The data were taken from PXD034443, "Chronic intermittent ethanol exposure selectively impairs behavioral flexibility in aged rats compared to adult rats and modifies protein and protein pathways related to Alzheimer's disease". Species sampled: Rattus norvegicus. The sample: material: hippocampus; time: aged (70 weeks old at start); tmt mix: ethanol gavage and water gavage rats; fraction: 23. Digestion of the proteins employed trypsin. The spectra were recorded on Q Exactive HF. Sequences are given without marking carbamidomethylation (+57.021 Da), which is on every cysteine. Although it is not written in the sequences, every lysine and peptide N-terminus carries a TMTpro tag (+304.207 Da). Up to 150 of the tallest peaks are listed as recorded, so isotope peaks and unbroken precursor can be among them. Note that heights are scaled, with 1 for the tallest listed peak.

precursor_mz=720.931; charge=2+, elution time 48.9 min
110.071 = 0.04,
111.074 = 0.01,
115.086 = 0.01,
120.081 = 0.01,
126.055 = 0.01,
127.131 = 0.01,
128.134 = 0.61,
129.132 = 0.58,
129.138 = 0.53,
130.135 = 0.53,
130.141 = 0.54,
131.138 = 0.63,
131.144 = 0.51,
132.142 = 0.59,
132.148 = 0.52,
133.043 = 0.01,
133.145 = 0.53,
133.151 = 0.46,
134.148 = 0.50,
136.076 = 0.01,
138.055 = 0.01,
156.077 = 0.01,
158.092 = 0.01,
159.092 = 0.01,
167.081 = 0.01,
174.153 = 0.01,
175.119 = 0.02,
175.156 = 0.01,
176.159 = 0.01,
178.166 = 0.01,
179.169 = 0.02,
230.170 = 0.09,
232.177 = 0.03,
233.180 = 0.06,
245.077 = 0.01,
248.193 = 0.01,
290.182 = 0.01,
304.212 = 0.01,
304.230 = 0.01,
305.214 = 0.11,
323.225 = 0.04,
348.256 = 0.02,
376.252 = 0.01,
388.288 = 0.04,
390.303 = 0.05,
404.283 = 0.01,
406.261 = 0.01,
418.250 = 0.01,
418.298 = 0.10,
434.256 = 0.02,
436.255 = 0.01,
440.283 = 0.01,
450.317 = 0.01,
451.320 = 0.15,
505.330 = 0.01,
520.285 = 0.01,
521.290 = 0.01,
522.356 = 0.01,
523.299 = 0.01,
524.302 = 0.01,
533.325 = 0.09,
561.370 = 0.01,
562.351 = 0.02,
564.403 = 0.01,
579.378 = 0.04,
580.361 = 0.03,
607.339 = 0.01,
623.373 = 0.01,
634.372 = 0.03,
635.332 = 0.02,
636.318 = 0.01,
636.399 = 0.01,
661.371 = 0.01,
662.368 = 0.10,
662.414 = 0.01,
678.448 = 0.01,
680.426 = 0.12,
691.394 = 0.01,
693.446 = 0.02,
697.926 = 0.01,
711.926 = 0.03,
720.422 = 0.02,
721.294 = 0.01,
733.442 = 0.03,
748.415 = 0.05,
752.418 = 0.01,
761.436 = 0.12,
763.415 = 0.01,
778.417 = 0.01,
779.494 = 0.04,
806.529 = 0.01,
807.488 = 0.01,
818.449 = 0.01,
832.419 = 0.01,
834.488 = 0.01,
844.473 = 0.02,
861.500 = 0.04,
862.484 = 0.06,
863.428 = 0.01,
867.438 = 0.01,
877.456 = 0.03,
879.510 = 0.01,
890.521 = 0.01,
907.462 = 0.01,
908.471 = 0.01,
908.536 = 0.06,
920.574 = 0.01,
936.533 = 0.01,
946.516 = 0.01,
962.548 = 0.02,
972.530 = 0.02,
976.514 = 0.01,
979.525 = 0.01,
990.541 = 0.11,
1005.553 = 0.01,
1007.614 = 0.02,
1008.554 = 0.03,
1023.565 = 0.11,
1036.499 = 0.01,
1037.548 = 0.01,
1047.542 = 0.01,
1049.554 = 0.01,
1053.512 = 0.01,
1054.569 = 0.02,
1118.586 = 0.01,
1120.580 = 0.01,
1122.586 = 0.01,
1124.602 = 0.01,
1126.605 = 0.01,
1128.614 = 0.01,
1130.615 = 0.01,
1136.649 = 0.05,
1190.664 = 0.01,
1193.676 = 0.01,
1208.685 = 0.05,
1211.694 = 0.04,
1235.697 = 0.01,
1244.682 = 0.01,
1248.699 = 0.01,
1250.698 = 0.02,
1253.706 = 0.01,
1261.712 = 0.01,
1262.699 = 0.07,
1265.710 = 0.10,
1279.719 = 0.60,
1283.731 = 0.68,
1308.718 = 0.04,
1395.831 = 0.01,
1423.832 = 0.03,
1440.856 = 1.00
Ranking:
* IDEVTQK, very high
Modifications: only the fixed ones
Molecular formula: C51[13C]14H111N11[15N]4O20
Matched intensity: 76%
Bonds covered: 6 of 6
Measured neutral mass: 1439.847 Da
Annotation: 127.131 -> reporter ion | 128.134 -> reporter ion | 129.132 -> reporter ion | 129.138 -> reporter ion | 130.135 -> reporter ion | 130.141 -> reporter ion | 131.138 -> reporter ion | 131.144 -> reporter ion | 132.142 -> reporter ion | 132.148 -> reporter ion | 133.145 -> reporter ion | 133.151 -> reporter ion | 134.148 -> reporter ion | 305.214 -> intact tag | 390.303 -> a1 | 418.298 -> b1 | 451.320 -> y1 | 505.330 -> a2 | 533.325 -> b2 | 561.370 -> y2-H2O | 562.351 -> y2-NH3 | 579.378 -> y2 | 634.372 -> a3 | 662.368 -> b3 | 662.414 -> y3-H2O | 680.426 -> y3 | 711.926 -> precursor-H2O^2 | 733.442 -> a4 | 761.436 -> b4 | 779.494 -> y4 | 834.488 -> a5 | 844.473 -> b5-H2O | 862.484 -> b5 | 890.521 -> y5-H2O | 908.536 -> y5 | 962.548 -> a6 | 972.530 -> b6-H2O | 990.541 -> b6 | 1005.553 -> y6-H2O | 1023.565 -> y6 | 1440.856 -> precursor